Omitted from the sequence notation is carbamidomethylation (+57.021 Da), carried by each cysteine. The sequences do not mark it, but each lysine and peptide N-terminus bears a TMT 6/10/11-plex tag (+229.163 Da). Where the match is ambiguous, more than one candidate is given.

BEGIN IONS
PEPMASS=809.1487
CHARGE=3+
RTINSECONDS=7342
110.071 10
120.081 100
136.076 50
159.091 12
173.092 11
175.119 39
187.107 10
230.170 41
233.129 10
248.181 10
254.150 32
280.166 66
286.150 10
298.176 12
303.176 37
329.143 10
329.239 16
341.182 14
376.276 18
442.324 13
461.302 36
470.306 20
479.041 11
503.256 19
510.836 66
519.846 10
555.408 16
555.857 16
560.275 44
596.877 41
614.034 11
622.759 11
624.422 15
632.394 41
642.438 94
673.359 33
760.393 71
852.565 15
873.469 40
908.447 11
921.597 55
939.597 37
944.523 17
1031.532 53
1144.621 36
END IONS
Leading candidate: VLLSPLSVATALSALSLGAEQR, almost certain
Mods: only the fixed ones
Molecular formula: C105[13C]4H190N27[15N]O33
Calculated monoisotopic mass: 2424.4155 Da
Mass error: +3.6 ppm
Matched intensity: 60%
Backbone bonds with an ion: 16 of 21
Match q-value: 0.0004
Specificity: one end was not made by the enzyme
Order not shown by the fragments: P5-L6, V8-A11, A19-E20
Peak identities: {"int AT": 173.092, "y1": 175.119, "int SV": 187.107, "whole tag": 230.170, "int LSP-H2O": 280.166, "y2-NH3": 286.150, "int LSP": 298.176, "y2": 303.176, "int AEQ": 329.143, "b1": 329.239, "b2": 442.324, "y4": 503.256, "b3": 555.408, "y5": 560.275, "b4-H2O": 624.422, "b4": 642.438, "y6": 673.359, "y7": 760.393, "b6": 852.565, "y8": 873.469, "b7-H2O": 921.597, "b7": 939.597, "y9": 944.523, "y10": 1031.532, "y11": 1144.621}

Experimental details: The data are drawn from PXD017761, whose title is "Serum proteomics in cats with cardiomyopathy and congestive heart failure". The sample comes from Felis catus. Conditions of this sample: material: serum. The digestion used trypsin. Data were collected on Q Exactive.